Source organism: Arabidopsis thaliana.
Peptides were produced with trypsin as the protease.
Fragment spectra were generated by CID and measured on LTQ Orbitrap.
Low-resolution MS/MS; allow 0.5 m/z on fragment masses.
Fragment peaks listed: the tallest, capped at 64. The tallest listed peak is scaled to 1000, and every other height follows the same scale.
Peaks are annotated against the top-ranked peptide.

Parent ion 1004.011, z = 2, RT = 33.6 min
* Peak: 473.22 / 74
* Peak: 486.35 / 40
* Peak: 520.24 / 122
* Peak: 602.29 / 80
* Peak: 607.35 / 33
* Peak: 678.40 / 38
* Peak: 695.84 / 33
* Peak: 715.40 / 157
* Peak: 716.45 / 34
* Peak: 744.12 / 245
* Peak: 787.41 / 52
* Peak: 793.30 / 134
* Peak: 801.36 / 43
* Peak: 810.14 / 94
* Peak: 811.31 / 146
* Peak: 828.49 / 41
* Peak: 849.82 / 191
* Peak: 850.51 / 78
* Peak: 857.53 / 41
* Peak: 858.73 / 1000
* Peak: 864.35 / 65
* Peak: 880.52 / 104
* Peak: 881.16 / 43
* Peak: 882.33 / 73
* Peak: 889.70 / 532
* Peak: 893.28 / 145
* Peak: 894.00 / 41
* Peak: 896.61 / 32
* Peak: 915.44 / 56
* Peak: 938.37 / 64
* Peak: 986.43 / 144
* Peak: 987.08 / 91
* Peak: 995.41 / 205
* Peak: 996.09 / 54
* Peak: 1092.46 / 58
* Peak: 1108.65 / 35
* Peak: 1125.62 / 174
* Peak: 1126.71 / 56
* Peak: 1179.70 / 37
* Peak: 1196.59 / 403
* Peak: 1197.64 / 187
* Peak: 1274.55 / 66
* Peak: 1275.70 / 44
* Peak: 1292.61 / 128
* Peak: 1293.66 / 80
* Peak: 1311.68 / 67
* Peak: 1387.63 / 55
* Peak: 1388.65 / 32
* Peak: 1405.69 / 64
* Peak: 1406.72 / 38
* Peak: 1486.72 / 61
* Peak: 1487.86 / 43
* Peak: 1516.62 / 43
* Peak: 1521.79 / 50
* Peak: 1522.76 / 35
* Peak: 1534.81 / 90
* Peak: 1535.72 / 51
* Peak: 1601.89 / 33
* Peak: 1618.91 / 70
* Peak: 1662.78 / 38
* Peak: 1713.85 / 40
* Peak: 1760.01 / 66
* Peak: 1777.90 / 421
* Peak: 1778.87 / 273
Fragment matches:
m/z 473.22: y4
m/z 486.35: b5
m/z 602.29: y5
m/z 678.40: b7-H2O
m/z 715.40: y6
m/z 716.45: y6 isotope
m/z 793.30: b8-H2O
m/z 810.14: y15++
m/z 811.31: b8
m/z 828.49: y7
m/z 858.73: y16++
m/z 864.35: b9-H2O
m/z 880.52: b17-H2O++
m/z 882.33: b9
m/z 889.70: b17++
m/z 915.44: y8
m/z 1092.46: b11
m/z 1108.65: y10-NH3
m/z 1125.62: y10
m/z 1126.71: y10 isotope
m/z 1196.59: y11
m/z 1197.64: y11 isotope
m/z 1274.55: b13-H2O
m/z 1275.70: b13-H2O isotope
m/z 1292.61: b13
m/z 1311.68: y12
m/z 1387.63: b14-H2O
m/z 1388.65: b14-H2O isotope
m/z 1405.69: b14
m/z 1521.79: y14
m/z 1522.76: y14 isotope
m/z 1534.81: b15
m/z 1535.72: b15 isotope
m/z 1601.89: y15-NH3
m/z 1618.91: y15
m/z 1662.78: b16
m/z 1760.01: b17-H2O
m/z 1777.90: b17
m/z 1778.87: b17 isotope
Ranked matches:
  GM[Oxidation]SPPPLDAPLSIIEKDPN 0.98
Modifications: oxidation on M2
Molecular formula: C88H143N21O30S
Explained intensity: 72%
Specificity: one end was not made by the enzyme
Residues the ladder does not order: G1-S3, P6-L7, P10-L11, P18-N19